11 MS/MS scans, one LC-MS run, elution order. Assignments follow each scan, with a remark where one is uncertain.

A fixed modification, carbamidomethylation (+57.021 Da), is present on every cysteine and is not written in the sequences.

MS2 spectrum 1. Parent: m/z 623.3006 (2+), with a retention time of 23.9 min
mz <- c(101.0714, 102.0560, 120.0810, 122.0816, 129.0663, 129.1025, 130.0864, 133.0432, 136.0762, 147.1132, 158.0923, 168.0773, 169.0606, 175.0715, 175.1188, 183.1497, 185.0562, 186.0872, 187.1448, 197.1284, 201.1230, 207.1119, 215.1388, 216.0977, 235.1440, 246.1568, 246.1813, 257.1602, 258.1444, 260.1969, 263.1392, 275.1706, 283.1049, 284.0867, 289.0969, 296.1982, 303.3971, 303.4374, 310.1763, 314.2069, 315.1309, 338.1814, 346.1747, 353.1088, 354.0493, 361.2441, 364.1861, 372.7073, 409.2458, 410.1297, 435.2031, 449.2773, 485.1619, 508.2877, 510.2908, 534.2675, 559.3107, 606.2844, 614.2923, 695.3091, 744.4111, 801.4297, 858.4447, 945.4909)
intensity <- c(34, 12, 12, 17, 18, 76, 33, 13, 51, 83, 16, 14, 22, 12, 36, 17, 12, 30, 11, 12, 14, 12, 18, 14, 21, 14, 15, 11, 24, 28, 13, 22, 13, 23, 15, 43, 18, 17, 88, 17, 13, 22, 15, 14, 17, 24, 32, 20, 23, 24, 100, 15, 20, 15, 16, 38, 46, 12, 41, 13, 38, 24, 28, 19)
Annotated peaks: 101.0714: a1, 129.1025: y1-H2O, 130.0864: y1-NH3, 133.0432: C(cam) immonium, 147.1132: y1, 158.0923: a2, 168.0773: b2-H2O, 169.0606: b2-NH3, 186.0872: b2, 257.1602: y2-H2O, 258.1444: y2-NH3, 275.1706: y2, 283.1049: b3-H2O, 284.0867: b3-NH3, 289.0969: CQ internal, 372.7073: y6^2+, 435.2031: y3, 485.1619: b6-NH3, 534.2675: y4, 614.2923: precursor-H2O^2+, 695.3091: b8-NH3, 744.4111: y6, 801.4297: y7, 858.4447: y8, 945.4909: y9
Call: QGDSGGPLVCQK
Chance of being right: 99%
Precursor mass error: +3.8 ppm; Backbone bonds with an ion: 9 of 11; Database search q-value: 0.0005; Peptide ends: one end was not made by the enzyme

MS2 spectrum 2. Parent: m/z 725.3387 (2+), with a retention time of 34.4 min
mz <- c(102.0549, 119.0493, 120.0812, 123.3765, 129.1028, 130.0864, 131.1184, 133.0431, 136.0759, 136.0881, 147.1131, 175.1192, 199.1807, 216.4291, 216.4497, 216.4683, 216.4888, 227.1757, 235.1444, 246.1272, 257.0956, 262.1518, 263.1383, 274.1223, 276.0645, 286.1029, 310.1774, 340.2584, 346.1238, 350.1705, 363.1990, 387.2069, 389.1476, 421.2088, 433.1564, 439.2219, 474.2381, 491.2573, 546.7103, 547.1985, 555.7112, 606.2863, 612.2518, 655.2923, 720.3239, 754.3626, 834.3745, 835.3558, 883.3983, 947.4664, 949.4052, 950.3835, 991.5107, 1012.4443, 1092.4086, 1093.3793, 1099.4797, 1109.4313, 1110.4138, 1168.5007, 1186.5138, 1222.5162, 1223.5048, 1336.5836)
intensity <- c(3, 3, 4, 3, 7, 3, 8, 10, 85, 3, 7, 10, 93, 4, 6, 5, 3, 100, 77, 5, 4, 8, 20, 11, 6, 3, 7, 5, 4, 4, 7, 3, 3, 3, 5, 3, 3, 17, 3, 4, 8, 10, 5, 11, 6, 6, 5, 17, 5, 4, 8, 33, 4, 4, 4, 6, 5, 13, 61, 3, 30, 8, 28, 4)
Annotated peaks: 133.0431: C(cam) immonium, 175.1192: y1, 199.1807: a2, 227.1757: b2, 246.1272: IC-CO internal, 262.1518: y2, 274.1223: IC internal, 276.0645: CD internal, 340.2584: b3, 363.1990: y3, 387.2069: LIC internal, 389.1476: ICD internal, 491.2573: y4, 546.7103: y9-H2O^2+, 547.1985: y9-NH3^2+, 555.7112: y9^2+, 606.2863: y5, 612.2518: y10^2+, 720.3239: y6, 835.3558: y7, 950.3835: y8, 1092.4086: y9-H2O, 1093.3793: y9-NH3, 1110.4138: y9, 1223.5048: y10, 1336.5836: y11
Call: ILICDN[+0.9840]NDQTSR
Chance of being right: 95%
Precursor mass error: +4.3 ppm; Backbone bonds with an ion: 11 of 11; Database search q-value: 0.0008; Organism: Mus musculus

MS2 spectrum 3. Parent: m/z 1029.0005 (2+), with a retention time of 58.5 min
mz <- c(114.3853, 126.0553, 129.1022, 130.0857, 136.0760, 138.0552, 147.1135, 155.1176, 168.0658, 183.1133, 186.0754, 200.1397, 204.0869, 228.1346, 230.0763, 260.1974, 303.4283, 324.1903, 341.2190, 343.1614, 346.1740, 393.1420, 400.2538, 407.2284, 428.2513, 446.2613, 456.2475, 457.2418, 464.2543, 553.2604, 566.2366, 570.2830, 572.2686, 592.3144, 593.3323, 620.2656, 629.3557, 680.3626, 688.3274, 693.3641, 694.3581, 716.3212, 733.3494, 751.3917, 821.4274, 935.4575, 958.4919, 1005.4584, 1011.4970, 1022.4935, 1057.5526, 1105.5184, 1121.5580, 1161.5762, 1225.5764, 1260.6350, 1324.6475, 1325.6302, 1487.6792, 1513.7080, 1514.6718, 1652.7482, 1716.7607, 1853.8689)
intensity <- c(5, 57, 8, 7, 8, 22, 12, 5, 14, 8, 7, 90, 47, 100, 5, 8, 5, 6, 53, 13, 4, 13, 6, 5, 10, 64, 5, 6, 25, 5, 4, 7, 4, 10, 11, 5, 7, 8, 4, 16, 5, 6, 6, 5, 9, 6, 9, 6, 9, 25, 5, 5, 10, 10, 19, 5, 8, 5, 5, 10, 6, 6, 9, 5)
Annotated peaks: 129.1022: y1-H2O, 130.0857: y1-NH3, 136.0760: Y immonium, 147.1135: y1, 200.1397: a2, 228.1346: b2, 230.0763: ND internal, 260.1974: y2, 324.1903: b3-NH3, 341.2190: b3, 343.1614: IND internal, 393.1420: NDY internal, 400.2538: y4-CH4SO, 407.2284: y3, 456.2475: LIND internal, 464.2543: y4, 553.2604: b5-NH3, 570.2830: b5, 592.3144: y5, 693.3641: y6, 716.3212: b6-NH3, 733.3494: b6, 821.4274: y7, 935.4575: y8, 1105.5184: b8-NH3, 1161.5762: y9-CH4SO, 1225.5764: y9, 1324.6475: y10, 1487.6792: y11, 1716.7607: y13
Call: NLINDYVS[+203.0794]NQTQGM[+15.9949]IK
Chance of being right: 55%
Alternatives: NLINDYVSN[+203.0794]QTQGM[+15.9949]IK, 20%

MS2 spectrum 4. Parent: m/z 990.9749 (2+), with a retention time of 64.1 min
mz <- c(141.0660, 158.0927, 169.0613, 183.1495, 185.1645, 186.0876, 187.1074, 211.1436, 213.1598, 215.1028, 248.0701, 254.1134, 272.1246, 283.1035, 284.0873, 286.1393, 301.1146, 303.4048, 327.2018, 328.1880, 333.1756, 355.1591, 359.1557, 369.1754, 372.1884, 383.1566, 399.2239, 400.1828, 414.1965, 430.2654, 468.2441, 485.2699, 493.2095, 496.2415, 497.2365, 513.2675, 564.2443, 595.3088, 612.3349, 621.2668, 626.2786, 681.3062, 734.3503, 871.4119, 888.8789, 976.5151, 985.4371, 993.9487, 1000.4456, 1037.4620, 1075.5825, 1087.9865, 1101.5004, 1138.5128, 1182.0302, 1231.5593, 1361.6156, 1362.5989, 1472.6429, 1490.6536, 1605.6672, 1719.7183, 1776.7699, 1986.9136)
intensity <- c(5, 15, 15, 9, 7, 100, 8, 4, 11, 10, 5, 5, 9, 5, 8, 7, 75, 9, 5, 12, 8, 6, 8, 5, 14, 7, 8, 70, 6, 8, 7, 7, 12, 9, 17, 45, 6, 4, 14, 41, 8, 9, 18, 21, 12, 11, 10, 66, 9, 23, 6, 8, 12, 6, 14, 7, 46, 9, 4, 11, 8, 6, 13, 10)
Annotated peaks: 248.0701: b2, 430.2654: y4, 976.5151: y9, 1075.5825: y10
Call: SCDQSSQLVSMTLNPVSK
Chance of being right: 50%

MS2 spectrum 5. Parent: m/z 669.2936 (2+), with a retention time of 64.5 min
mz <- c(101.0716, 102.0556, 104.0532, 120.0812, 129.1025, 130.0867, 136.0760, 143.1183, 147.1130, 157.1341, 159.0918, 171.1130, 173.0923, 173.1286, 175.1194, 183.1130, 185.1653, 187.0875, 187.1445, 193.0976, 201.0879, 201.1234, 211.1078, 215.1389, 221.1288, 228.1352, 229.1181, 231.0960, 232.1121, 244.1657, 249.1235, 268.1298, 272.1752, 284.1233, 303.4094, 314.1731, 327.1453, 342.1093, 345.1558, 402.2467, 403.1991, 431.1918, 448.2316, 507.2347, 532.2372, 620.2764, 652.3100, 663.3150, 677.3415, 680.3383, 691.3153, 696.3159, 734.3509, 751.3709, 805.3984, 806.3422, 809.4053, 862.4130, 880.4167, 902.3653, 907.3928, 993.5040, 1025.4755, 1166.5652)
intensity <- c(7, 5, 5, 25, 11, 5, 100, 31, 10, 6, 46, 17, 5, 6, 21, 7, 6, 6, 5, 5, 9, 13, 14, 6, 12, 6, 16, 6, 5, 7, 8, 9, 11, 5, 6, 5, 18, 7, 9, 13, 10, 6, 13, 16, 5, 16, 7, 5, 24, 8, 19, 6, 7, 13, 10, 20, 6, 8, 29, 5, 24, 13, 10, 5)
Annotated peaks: 136.0760: Y immonium, 159.0918: W immonium, 175.1194: y1, 183.1130: a2, 193.0976: b2-H2O, 211.1078: b2, 268.1298: b3, 403.1991: a4, 431.1918: b4, 448.2316: y3, 532.2372: b5, 620.2764: y5, 691.3153: y6, 806.3422: y7, 907.3928: y8
Call: LN[-17.0265]GYTDAGDSWR
Chance of being right: 70%

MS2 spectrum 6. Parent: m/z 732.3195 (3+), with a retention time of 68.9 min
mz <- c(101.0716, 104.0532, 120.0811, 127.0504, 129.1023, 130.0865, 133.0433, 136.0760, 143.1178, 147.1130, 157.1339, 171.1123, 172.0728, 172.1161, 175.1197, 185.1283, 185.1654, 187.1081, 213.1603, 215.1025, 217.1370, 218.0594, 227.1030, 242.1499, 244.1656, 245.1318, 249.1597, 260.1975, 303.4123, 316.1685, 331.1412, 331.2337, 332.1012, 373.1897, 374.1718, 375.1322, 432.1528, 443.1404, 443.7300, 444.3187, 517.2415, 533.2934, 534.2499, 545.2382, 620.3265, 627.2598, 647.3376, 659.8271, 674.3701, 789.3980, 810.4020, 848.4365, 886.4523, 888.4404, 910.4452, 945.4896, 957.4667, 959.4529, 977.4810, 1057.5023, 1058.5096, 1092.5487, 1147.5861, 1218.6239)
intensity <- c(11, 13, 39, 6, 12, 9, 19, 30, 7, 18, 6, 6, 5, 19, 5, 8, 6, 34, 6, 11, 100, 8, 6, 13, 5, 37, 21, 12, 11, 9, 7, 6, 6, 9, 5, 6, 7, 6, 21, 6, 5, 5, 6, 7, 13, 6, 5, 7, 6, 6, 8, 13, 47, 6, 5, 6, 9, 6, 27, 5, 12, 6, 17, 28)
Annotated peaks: 120.0811: F immonium, 129.1023: y1-H2O, 130.0865: y1-NH3, 133.0433: C(cam) immonium, 147.1130: y1, 187.1081: a2, 215.1025: b2, 260.1975: y2, 331.1412: CGL internal, 331.2337: y3, 332.1012: CGN internal, 375.1322: b3, 432.1528: b4, 443.1404: PDDD internal, 443.7300: y8^2+, 444.3187: y4, 517.2415: a5, 545.2382: b5, 627.2598: PDDDLA internal, 674.3701: y6, 789.3980: y7, 886.4523: y8, 1057.5023: y10
Call: DVCGLCGNFN[+0.9840]GNPDDDLALK
Chance of being right: 50%
Alternatives: DVCGLCGNFNGN[+0.9840]PDDDLALK, 35%; DVCGLCGN[+0.9840]FNGNPDDDLALK, 15%
Organism: Mus musculus

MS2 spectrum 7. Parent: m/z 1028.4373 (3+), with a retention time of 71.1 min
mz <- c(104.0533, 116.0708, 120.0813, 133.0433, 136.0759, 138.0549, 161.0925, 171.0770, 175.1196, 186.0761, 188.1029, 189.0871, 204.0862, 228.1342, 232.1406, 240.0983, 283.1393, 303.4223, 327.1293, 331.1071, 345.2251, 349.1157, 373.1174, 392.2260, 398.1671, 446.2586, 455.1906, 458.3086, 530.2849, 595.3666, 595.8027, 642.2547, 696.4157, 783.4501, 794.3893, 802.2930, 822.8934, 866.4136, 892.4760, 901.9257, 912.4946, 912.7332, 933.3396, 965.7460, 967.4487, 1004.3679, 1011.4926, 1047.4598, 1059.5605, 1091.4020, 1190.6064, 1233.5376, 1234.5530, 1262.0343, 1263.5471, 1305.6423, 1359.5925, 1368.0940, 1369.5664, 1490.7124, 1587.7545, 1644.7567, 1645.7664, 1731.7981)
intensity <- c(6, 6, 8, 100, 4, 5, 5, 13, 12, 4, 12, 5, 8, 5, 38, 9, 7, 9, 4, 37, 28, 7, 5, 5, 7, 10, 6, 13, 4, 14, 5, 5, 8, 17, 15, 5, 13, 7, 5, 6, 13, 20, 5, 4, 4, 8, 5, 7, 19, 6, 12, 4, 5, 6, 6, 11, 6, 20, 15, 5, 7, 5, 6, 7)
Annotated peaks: 104.0533: M immonium, 120.0813: F immonium, 133.0433: C(cam) immonium, 161.0925: a2, 171.0770: b2-H2O, 175.1196: y1, 189.0871: b2, 232.1406: y2, 283.1393: PGQ internal, 327.1293: PN[+0.9840]GG internal, 331.1071: b3-H2O, 345.2251: y3, 349.1157: b3, 373.1174: CPN[+0.9840] internal, 392.2260: y7^2+, 398.1671: PGQD internal, 455.1906: ESTH internal, 458.3086: y4, 530.2849: y9^2+, 595.3666: y5, 595.8027: y10^2+, 696.4157: y6, 783.4501: y7, 794.3893: y14^2+, 822.8934: y15^2+, 866.4136: y16^2+, 901.9257: y17^2+, 912.4946: y8, 967.4487: y18^2+, 1047.4598: y19^2+, 1059.5605: y9, 1190.6064: y10, 1233.5376: y23^2+, 1262.0343: y24^2+, 1305.6423: y11, 1359.5925: y26-NH3^2+, 1368.0940: y26^2+, 1490.7124: y13, 1587.7545: y14, 1644.7567: y15, 1645.7664: y15 13C, 1731.7981: y16
Call: STCPN[+0.9840]GGPSMCMASGPGQDMFESTHIIGR
Chance of being right: 85%
Precursor mass error: +6.1 ppm; Backbone bonds with an ion: 22 of 28; Organism: Mus musculus

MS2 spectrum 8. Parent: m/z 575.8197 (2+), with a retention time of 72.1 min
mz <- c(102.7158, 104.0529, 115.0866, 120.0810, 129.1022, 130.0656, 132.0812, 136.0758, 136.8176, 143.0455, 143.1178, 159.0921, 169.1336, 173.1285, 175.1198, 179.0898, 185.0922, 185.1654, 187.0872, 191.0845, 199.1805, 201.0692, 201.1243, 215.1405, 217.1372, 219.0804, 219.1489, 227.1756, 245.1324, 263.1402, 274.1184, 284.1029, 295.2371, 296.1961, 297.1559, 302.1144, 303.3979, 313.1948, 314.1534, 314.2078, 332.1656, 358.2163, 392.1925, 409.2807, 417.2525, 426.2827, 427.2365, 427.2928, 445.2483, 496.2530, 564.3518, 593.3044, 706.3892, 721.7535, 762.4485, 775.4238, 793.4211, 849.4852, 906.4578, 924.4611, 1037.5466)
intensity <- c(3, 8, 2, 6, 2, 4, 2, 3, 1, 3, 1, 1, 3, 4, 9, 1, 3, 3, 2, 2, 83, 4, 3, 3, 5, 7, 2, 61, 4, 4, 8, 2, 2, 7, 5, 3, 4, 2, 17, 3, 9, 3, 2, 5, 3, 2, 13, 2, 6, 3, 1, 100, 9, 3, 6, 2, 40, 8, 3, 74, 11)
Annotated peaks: 104.0529: M immonium, 120.0810: F immonium, 173.1285: SI-CO internal, 175.1198: y1, 185.0922: PS internal, 191.0845: MS-CO internal, 199.1805: a2, 201.0692: MS-H2O internal, 201.1243: SI internal, 217.1372: LM-CO internal, 219.0804: MS internal, 227.1756: b2, 245.1324: LM internal, 297.1559: y5^2+, 314.1534: LMS-H2O internal, 332.1656: LMS internal, 358.2163: b3, 392.1925: y3-NH3, 417.2525: a4, 427.2365: b4-H2O, 445.2483: b4, 496.2530: y4, 593.3044: y5, 706.3892: y6, 793.4211: y7, 906.4578: y8-H2O, 924.4611: y8, 1037.5466: y9
Call: ILMSIPSSFR
Chance of being right: 99%
Precursor mass error: +2.8 ppm; Backbone bonds with an ion: 7 of 9; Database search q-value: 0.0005; Organism: Mus musculus; Peptide ends: one end was not made by the enzyme

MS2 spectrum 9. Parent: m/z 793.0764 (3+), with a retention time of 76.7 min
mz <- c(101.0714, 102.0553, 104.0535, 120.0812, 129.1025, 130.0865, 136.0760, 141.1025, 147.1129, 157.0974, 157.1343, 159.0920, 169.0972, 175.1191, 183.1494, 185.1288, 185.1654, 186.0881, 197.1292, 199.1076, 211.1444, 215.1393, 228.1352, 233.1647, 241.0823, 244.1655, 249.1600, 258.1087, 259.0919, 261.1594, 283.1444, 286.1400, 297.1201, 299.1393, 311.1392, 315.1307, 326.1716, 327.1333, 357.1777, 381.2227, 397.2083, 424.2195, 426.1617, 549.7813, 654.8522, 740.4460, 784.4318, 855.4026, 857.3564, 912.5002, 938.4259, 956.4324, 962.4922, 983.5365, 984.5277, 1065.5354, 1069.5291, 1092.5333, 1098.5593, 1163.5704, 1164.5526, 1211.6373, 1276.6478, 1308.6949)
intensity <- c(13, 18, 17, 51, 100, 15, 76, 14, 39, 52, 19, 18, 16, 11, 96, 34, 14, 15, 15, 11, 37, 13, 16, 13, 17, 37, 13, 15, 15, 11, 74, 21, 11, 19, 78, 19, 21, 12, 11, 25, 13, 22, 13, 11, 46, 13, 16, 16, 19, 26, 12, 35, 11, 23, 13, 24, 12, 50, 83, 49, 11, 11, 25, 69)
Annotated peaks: 101.0714: Q immonium, 102.0553: E immonium, 120.0812: F immonium, 129.1025: a2, 130.0865: y1-NH3, 147.1129: y1, 157.0974: b2, 183.1494: IP-CO internal, 186.0881: GQ internal, 211.1444: IP internal, 228.1352: QV internal, 233.1647: LF-CO internal, 241.0823: EE-H2O internal, 244.1655: y2, 258.1087: QE internal, 259.0919: EE internal, 261.1594: LF internal, 286.1400: b3, 297.1201: EGQ-H2O internal, 315.1307: EGQ internal, 326.1716: PIN[+0.9840] internal, 357.1777: EQV internal, 381.2227: y3, 397.2083: PIN[+0.9840]A internal, 549.7813: y10^2+, 654.8522: y12^2+, 740.4460: y6, 857.3564: b8, 912.5002: y8, 938.4259: b9-H2O, 956.4324: b9, 983.5365: y9, 1098.5593: y10, 1211.6373: y11, 1308.6949: y12
Call: GVEEGQEQVIPIN[+0.9840]AGDLFVHPK
Chance of being right: 98%
Precursor mass error: +4.7 ppm; Backbone bonds with an ion: 13 of 21; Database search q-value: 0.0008; Organism: Mus musculus

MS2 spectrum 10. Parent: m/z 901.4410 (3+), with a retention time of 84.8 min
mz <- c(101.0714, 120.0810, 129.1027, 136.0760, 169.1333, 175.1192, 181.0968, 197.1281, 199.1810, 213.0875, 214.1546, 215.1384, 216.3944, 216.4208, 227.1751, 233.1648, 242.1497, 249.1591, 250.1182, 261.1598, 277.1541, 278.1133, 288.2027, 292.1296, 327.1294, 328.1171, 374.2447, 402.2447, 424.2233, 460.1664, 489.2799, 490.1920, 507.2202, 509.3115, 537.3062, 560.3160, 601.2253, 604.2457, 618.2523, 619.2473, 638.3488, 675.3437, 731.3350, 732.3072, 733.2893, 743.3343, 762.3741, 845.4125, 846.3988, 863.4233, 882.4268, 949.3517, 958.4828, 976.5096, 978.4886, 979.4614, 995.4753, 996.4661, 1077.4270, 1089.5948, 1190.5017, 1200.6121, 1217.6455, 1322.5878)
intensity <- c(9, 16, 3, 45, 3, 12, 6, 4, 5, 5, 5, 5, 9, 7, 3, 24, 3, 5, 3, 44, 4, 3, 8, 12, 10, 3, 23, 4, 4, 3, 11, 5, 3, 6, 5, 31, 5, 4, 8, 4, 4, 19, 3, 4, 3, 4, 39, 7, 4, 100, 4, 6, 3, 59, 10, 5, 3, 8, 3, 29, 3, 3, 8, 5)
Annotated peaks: 101.0714: Q immonium, 120.0810: F immonium, 136.0760: Y immonium, 175.1192: y1, 197.1281: IT-H2O internal, 199.1810: LL-CO internal, 213.0875: PD internal, 214.1546: QL-CO internal, 215.1384: IT internal, 227.1751: LL internal, 233.1648: a2, 242.1497: QL internal, 249.1591: LY-CO internal, 250.1182: NY-CO internal, 261.1598: b2, 277.1541: LY internal, 278.1133: NY internal, 288.2027: y2, 292.1296: YQ internal, 327.1294: NPD internal, 374.2447: b3, 402.2447: y3, 460.1664: TN[+0.9840]EN internal, 489.2799: y4, 490.1920: PDNY internal, 509.3115: a4, 537.3062: b4, 560.3160: y5, 618.2523: PDNYQ internal, 638.3488: b5, 675.3437: y6, 731.3350: PDNYQL internal, 762.3741: y7, 845.4125: y8-H2O, 846.3988: y8-NH3, 863.4233: y8, 882.4268: b7, 976.5096: y9, 996.4661: b8, 1089.5948: y10, 1200.6121: y11-NH3, 1217.6455: y11, 1322.5878: b11
Call: FLLYTN[+0.9840]ENPDNYQLITSDASNIR
Chance of being right: 90%
Alternatives: FLLYTNEN[+0.9840]PDNYQLITSDASNIR, 5%
Precursor mass error: +5.2 ppm; Backbone bonds with an ion: 18 of 22; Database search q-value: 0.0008

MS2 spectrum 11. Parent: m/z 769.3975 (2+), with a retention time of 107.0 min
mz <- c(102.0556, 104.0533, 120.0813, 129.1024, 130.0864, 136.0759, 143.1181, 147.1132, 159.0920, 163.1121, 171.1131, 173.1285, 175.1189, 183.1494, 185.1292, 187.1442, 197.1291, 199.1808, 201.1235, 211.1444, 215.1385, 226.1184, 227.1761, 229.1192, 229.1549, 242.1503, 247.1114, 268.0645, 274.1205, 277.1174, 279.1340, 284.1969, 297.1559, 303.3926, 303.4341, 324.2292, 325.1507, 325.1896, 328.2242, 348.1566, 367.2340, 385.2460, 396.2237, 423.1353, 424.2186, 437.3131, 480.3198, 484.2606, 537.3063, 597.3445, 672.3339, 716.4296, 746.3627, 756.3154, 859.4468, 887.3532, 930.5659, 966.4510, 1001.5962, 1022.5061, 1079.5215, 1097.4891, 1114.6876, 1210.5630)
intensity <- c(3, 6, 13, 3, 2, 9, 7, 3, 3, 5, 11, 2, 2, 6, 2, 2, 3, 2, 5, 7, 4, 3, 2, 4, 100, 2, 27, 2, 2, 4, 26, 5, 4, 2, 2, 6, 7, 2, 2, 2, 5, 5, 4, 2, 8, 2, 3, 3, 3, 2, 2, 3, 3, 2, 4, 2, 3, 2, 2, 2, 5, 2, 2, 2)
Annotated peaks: 104.0533: M immonium, 120.0813: F immonium, 136.0759: Y immonium, 183.1494: a2, 197.1291: VP internal, 199.1808: II-CO internal, 211.1444: b2, 227.1761: II internal, 229.1549: y2, 274.1205: IC internal, 324.2292: b3, 328.2242: y3, 423.1353: CFD internal, 437.3131: b4, 484.2606: PIIC internal, 597.3445: b5, 859.4468: b7, 1022.5061: b8, 1079.5215: b9, 1210.5630: b10
Call: LPIICFDYGMVPI
Chance of being right: 99%
Precursor mass error: +5.5 ppm; Backbone bonds with an ion: 9 of 12; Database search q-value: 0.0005; Organism: Mus musculus; Peptide ends: one end was not made by the enzyme

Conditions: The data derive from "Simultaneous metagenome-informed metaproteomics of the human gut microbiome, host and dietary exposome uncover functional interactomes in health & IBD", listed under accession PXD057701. Organisms in this study: Homo sapiens and Mus musculus. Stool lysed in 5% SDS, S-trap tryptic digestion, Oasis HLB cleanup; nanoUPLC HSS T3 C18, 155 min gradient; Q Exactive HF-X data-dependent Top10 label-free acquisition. Protease for the digest: trypsin. Spectra were acquired by HCD fragmentation.